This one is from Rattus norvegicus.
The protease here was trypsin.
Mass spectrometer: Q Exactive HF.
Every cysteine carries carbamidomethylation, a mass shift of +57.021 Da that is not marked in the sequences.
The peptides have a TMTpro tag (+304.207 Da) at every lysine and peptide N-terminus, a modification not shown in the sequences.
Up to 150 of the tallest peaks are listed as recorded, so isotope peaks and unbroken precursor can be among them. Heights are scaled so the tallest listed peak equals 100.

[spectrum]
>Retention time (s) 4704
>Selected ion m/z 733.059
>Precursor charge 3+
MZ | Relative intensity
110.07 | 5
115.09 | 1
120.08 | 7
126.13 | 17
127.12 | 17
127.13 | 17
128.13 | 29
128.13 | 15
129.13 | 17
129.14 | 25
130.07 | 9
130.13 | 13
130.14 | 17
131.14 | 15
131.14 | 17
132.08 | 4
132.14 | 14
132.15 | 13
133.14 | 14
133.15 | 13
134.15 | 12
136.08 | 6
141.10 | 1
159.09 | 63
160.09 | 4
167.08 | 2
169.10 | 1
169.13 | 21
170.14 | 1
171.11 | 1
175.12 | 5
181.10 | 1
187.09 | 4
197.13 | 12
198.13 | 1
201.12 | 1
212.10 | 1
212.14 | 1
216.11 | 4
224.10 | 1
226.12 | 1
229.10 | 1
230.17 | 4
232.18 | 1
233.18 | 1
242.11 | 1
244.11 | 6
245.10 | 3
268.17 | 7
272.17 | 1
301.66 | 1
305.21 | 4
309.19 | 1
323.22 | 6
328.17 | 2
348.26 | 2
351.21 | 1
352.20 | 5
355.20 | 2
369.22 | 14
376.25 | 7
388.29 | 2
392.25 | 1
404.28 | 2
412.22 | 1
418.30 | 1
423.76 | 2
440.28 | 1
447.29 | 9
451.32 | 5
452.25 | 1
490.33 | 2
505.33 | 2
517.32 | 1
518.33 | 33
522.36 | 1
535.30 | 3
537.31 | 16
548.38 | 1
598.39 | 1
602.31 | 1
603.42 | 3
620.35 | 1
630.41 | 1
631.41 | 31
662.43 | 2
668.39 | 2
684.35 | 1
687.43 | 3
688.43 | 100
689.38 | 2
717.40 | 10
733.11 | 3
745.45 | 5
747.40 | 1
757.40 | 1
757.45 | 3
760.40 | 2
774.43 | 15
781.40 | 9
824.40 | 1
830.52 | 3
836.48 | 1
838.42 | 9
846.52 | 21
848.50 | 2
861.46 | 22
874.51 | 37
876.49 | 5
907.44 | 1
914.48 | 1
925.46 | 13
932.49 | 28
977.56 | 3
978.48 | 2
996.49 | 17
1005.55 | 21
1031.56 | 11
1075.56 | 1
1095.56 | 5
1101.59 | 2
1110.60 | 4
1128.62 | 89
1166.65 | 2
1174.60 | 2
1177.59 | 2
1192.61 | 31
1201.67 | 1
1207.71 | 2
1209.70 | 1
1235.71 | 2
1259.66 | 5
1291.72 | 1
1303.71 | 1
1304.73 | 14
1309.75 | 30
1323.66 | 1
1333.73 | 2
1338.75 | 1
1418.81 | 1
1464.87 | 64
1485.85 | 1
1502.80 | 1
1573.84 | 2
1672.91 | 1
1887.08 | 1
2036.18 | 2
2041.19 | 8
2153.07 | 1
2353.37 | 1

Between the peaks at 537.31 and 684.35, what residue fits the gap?
Peak-to-peak difference 147.04; matches methionine (M) with oxidation, residue mass 147.04.

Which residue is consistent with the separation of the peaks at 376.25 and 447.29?
gap=71.04; residue=alanine (A); residue mass=71.04

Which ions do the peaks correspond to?
y1+ +R: 175.12
y2+ +P: 272.17
y3+ +P: 369.22
y5+ +PA: 537.31
y6+ +M[Oxidation]: 684.35
y7+ +P: 781.40
y8+ +G: 838.42
y9+ +S: 925.46
y10+ +A: 996.49
y11+ +V: 1095.56
y12+ +P: 1192.61
y13+ +M: 1323.66
b1+ +A: 376.25
b2+ +A: 447.29
b3+ +A: 518.33
b4+ +I: 631.41
b5+ +G: 688.43
b6+ +W: 874.51
b7+ +M: 1005.55
b9+ +PV: 1201.67
y3-H2O+: 351.21
y3-NH3+: 352.20
y6-CH4SO+: 620.35
y7-CH4SO+: 717.40
y8-CH4SO+: 774.43
y9-CH4SO+: 861.46
y9-H2O+: 907.44
y10-CH4SO+: 932.49
y10-H2O+: 978.48
y11-CH4SO+: 1031.56
y12-CH4SO+: 1128.62
y12-H2O+: 1174.60
y13-CH4SO+: 1259.66
a1+: 348.26
a3+: 490.33
a4+: 603.42
a6+: 846.52
a7+: 977.56
int. PA-CO: 141.10
int. PA: 169.10
int. PV-CO: 169.13
int. IG: 171.11
int. PV: 197.13
int. GW-CO: 216.11
int. SGP-H2O: 224.10
int. MP: 229.10
int. SGP: 242.11
int. GW: 244.11
int. PM[Oxidation]: 245.10
int. PVA: 268.17
int. MPV: 328.17
int. PVAS: 355.20
int. PVASG: 412.22
immonium W: 159.09
cleaved tag: 305.21
reporter: 126.13
reporter: 127.12
reporter: 127.13
reporter: 128.13
reporter: 128.13
reporter: 129.13
reporter: 129.14
reporter: 130.13
reporter: 130.14
reporter: 131.14
reporter: 131.14
reporter: 132.14
reporter: 132.15
reporter: 133.14
reporter: 133.15
reporter: 134.15
immonium W M+1: 160.09
int. PV-CO M+1: 170.14
int. PV M+1: 198.13

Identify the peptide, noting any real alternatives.
AAAIGWMPVASGPM[Oxidation]PAPPR, 0.99

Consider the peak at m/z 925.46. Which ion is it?
Ion y9+ is the peak at m/z 925.46: the last 9 residues (SGPMPAPPR), charge 1+.

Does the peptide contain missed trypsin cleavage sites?
None present.

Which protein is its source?
A-type voltage-gated potassium channel KCND2 (Kcnd2, Q63881), residues 14 to 32.